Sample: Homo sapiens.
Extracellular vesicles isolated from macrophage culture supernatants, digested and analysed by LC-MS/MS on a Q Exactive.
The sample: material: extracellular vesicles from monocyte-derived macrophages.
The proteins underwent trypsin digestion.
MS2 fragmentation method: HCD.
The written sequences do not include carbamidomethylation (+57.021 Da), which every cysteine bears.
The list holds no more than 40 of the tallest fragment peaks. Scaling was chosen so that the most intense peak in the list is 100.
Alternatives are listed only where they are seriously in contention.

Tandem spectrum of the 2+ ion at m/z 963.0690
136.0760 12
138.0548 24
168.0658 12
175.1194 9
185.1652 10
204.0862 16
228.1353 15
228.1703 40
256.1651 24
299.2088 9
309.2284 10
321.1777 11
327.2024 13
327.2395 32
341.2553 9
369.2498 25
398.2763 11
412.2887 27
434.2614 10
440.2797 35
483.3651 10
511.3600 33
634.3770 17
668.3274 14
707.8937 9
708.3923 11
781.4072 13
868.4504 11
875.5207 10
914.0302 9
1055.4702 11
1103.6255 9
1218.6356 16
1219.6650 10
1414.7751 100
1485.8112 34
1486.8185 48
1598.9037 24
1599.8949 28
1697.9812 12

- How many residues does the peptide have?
  Peptide length = 18 residues.

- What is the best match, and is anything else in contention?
  VKVIAPVDEVQISILSSK 0.99

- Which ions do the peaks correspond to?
  1414.78 = y13 | 1486.82 = y14+i | 228.17 = b2 | 1485.81 = y14 | 511.36 = b5 | 327.24 = b3 | 1599.89 = y15+i | 412.29 = int. KVIA | 1598.90 = y15 | 634.38 = y6 | 228.14 = int. VQ | 668.33 = int. PVDEVQ | 1697.98 = y16 | 708.39 = y13(2+)+i | 321.18 = y3 | 434.26 = y4 | 309.23 = b3-H2O | 483.37 = a5 | 875.52 = y8 | 707.89 = y13(2+) | 341.26 = int. KVI | 1103.63 = y10

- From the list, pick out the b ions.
  b2, b3 and b5.

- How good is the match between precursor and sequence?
  Theory gives m/z 963.0695; the error is then -0.5 ppm.

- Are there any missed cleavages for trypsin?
  Yes, 1; the enzyme did not cut after K2.